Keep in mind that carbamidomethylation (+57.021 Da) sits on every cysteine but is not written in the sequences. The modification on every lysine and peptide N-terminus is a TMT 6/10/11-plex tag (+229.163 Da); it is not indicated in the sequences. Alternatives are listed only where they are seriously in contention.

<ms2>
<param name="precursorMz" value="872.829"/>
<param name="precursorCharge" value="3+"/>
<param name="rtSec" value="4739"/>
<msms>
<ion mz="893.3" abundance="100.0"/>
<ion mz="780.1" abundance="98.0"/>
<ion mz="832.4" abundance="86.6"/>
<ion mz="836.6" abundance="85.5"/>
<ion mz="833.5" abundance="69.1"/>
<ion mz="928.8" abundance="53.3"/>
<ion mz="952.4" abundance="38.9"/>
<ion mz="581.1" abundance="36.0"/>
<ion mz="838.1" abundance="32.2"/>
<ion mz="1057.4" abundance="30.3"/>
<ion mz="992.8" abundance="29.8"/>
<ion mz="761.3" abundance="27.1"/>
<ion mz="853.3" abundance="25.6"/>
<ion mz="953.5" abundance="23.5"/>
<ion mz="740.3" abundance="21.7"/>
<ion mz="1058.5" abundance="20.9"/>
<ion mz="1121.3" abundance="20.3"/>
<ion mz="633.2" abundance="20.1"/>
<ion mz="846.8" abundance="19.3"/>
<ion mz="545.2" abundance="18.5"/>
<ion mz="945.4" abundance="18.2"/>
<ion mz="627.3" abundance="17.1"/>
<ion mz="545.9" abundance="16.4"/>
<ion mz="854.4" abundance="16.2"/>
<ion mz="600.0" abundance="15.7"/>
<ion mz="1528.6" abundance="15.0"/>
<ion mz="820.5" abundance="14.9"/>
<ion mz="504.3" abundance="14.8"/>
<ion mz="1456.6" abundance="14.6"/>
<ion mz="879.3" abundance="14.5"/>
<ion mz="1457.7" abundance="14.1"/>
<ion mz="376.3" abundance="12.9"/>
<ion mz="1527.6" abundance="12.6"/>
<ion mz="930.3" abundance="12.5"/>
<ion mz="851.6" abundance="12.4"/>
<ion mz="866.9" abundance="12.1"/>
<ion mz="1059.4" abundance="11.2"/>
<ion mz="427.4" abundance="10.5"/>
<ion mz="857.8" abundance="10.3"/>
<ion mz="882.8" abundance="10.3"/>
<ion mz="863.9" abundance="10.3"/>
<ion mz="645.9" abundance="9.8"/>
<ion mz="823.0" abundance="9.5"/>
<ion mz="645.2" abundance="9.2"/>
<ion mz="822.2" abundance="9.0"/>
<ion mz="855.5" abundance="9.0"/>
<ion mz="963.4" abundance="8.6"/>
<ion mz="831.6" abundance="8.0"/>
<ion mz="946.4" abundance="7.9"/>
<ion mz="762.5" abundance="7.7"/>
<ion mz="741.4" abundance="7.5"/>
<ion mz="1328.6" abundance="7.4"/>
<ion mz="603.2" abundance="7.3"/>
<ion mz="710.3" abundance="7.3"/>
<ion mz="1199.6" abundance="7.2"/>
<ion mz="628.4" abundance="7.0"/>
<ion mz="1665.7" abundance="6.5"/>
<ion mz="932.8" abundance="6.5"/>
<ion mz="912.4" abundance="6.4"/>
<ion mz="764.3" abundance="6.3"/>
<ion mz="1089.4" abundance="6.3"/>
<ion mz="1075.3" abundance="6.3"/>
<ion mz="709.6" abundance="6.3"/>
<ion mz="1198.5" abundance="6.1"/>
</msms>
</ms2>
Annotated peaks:
ion	m/z
b7(2+)	427.4
y2	504.3
b9(2+)	545.2
b10(2+)	581.1
b5	627.3
b5 isotope	628.4
y3	633.2
b11(2+)	645.2
b6	740.3
b6 isotope	741.4
y4	761.3
y4 isotope	762.5
y12(2+)	764.3
b14(2+)	780.1
y5	832.4
b15(2+)	836.6
b7	853.3
b7 isotope	854.4
precursor-H2O(3+)	866.9
y14(2+)	882.8
b16(2+)	893.3
b17(2+)	928.8
y15-NH3(2+) or y15-H2O(2+)	930.3
y6	945.4
y6 isotope	946.4
b8	952.4
b8 isotope	953.5
b18(2+)	992.8
b19(2+)	1057.4
y7	1058.5
y7 isotope	1059.4
b20(2+)	1121.3
y11	1456.6
y11 isotope	1457.7
y12	1527.6
y12 isotope	1528.6
Rank 1: GLGAVILVHAEN(-17.03)GDLIAQEQK (prob. 0.70)
Measured neutral mass: 2615.465 Da

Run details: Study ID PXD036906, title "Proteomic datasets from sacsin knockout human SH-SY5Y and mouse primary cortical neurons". The sample originates from Mus musculus. Digestion was done with trypsin. How were the ions fragmented? By CID. Expect fragment mass errors of up to 0.5 m/z.